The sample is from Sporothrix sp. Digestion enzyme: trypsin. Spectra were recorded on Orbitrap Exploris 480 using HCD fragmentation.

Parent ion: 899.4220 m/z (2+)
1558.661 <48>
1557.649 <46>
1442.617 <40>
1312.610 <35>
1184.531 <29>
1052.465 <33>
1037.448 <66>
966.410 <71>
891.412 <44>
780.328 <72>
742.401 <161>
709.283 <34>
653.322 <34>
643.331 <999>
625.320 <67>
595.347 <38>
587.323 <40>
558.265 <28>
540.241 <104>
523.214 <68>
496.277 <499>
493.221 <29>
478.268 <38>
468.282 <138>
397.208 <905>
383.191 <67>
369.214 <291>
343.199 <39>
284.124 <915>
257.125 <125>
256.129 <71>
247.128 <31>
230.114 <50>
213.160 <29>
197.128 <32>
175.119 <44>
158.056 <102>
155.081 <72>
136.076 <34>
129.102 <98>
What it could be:
1. ATTPDFLTSM[+15.9949]TSPQER (tentative)
What each peak is: 155.081 is b_2-H2O+ | 256.129 is b_3-H2O+ | 175.119 is y_1+ | 1312.610 is y_11+ | 1052.465 is y_9+